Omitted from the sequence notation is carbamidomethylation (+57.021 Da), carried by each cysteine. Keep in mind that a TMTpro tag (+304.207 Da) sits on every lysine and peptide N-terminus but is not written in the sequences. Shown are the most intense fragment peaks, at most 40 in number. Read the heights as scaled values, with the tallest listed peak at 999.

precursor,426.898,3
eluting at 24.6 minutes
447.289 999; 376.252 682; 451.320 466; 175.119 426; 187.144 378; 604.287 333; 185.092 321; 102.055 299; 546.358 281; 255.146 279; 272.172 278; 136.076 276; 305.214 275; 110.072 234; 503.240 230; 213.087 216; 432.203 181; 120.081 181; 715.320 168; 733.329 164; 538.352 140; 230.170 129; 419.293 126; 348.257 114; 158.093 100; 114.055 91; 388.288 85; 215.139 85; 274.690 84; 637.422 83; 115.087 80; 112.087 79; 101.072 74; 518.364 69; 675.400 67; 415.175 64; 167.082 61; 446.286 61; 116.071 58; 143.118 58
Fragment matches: imm E 102.055 | imm R-NH3 112.087 | y1-NH3 158.093 | y1 175.119 | y2-NH3 255.146 | y2 272.172 | whole tag 305.214 | a1 348.257 | b1 376.252 | y3-NH3 415.175 | a2 419.293 | y3 432.203 | b2 447.289 | y4 503.240 | a3 518.364 | b3 546.358 | y5 604.287 | b4 675.400 | y6-H2O 715.320 | y6 733.329
Putative peptide: AAVETACPR
Est. probability: 99%
Mods: only the fixed ones | Monoisotopic mass: 1277.6723 Da | Bonds covered: 8 of 8 | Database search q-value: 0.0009 | Order not fixed by the main ion series: none

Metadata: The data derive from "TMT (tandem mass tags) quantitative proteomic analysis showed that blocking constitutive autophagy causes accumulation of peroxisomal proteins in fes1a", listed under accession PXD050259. In terms of species, the sample is from Arabidopsis thaliana. Conditions of this sample: material: seedlings; medium: MS solid medium. Digestion: trypsin. Mass spectrometer: Q Exactive HF. Fragmentation method: HCD.